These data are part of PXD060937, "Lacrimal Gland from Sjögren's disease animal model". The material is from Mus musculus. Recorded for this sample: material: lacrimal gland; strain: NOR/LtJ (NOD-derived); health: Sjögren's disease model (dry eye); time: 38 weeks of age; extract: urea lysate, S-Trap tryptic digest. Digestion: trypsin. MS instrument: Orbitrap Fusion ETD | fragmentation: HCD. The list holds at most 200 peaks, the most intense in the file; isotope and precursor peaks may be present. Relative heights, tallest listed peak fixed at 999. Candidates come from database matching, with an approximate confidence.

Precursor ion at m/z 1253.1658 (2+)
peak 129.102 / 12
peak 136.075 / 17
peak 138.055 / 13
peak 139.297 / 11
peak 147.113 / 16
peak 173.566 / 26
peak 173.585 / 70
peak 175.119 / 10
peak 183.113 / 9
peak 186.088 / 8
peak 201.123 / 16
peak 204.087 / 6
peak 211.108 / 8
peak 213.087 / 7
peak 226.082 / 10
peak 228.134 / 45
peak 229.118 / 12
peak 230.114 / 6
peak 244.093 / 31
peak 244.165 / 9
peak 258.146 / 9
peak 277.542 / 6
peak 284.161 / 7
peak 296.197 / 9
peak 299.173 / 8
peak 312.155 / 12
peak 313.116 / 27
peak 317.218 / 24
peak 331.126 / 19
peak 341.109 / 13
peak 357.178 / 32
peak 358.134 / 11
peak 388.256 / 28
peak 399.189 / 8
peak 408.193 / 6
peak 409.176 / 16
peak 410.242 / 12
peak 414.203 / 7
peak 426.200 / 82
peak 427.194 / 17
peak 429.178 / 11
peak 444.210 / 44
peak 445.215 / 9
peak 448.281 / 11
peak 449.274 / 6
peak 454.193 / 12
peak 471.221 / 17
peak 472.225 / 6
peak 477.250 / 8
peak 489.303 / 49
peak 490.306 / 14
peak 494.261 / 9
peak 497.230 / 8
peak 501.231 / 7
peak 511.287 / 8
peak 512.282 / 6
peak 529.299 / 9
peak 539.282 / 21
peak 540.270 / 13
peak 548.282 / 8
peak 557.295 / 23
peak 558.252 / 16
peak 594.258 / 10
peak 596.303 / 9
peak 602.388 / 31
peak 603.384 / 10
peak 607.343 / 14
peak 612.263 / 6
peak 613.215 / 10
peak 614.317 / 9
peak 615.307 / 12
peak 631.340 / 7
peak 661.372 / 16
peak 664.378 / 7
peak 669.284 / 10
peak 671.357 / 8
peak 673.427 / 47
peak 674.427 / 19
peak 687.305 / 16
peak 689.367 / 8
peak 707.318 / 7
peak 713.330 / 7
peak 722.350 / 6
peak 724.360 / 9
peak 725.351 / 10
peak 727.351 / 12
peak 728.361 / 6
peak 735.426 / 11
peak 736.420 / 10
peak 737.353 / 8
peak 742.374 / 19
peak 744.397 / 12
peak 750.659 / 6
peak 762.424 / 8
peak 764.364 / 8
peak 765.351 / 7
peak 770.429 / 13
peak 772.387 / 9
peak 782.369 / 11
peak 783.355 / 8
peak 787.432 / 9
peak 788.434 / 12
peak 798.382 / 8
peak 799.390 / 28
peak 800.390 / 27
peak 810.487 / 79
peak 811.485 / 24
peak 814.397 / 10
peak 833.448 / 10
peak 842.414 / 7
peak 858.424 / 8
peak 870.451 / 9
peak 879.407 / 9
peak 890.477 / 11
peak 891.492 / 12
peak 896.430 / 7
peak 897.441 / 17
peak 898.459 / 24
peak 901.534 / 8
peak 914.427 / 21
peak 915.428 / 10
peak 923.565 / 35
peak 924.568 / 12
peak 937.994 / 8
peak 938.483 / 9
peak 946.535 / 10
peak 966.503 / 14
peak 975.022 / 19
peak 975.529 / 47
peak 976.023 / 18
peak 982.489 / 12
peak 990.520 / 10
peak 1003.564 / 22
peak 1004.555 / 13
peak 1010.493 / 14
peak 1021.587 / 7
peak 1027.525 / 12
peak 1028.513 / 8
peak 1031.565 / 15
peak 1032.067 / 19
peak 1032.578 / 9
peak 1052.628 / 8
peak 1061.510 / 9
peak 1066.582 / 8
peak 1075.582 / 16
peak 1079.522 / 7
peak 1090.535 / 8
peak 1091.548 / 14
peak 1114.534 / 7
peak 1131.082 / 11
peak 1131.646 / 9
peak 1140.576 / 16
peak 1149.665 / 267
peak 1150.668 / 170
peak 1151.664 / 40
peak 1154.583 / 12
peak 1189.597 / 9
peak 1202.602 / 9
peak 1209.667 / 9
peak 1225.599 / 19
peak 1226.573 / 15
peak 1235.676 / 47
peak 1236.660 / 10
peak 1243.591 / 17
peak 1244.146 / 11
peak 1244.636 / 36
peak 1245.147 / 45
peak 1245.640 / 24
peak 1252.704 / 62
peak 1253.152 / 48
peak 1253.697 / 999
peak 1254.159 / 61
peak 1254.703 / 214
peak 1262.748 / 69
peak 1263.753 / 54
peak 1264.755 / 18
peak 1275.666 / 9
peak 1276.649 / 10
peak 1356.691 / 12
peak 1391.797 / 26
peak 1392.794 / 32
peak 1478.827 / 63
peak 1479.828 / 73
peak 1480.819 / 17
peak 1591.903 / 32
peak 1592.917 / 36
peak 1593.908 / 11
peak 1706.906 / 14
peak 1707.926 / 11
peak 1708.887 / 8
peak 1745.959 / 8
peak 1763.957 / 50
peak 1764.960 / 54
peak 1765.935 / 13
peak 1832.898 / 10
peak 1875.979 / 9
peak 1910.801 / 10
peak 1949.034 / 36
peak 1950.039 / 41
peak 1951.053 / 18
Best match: INESIGQGDLSELPELHALTAGLK (prob. 99%)
PTMs: none
Mass error: +1.9 ppm
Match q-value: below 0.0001
Neutral mass: 2504.317 Da
Peak assignments: 1149.67 is y11; 1150.67 is y11 isotope; 426.20 is b4-H2O; 810.49 is y8; 1479.83 is y14 isotope; 1262.75 is y12; 1478.83 is y14; 1263.75 is y12 isotope; 1764.96 is y17 isotope; 1763.96 is y17; 489.30 is y5; 673.43 is y7; 228.13 is b2; 1245.15 is prec-NH3^2 isotope; 444.21 is b4; 1950.04 is y19 isotope; 1151.66 is y11 2nd isotope; 1592.92 is y15 isotope; 1949.03 is y19; 1244.64 is prec-NH3^2; 923.57 is y9; 1591.90 is y15; 357.18 is b3; 1392.79 is y13 isotope; 602.39 is y6; 244.09 is internal NE; 388.26 is y4; 799.39 is b8; 313.12 is internal NES-H2O; 800.39 is b8 isotope; 1391.80 is y13; 317.22 is y3; 811.49 is y8 isotope; 1245.64 is prec-NH3^2 2nd isotope; 557.30 is b5; 914.43 is b9; 539.28 is b5-H2O; 975.02 is y19^2; 674.43 is y7 isotope; 331.13 is internal NES; 742.37 is b7; 1032.07 is y20^2 isotope; 1951.05 is y19 2nd isotope; 1264.76 is y12 2nd isotope; 1243.59 is b12; 1480.82 is y14 2nd isotope; 661.37 is internal PELHAL; 147.11 is y1; 201.12 is internal SI; 1226.57 is b12-NH3; 1031.57 is y20^2; 490.31 is y5 isotope; 1010.49 is b10-NH3; 966.50 is y19-NH3^2; 540.27 is b5-NH3; 924.57 is y9 isotope; 129.10 is y1-H2O; 229.12 is internal DL; 1593.91 is y15 2nd isotope; 1131.08 is y22-NH3^2; 1244.15 is prec-H2O^2; 782.37 is b8-NH3; 358.13 is internal GQGD; 1832.90 is b17; 725.35 is b7-NH3; 226.08 is internal NE-H2O; 915.43 is b9 isotope; 596.30 is b6-H2O; 724.36 is b7-H2O; 445.22 is b4 isotope; 1131.65 is y11-H2O; 614.32 is b6; 258.15 is internal SIG; 529.30 is a5; 183.11 is internal SI-H2O; 548.28 is internal PELHA; 186.09 is internal GQ; 937.99 is y18-NH3^2; 1745.96 is y17-H2O; 299.17 is internal IGQ; 1066.58 is y21-NH3^2; 211.11 is b2-NH3; 477.25 is internal PELH; 1114.53 is b11; 230.11 is internal TAG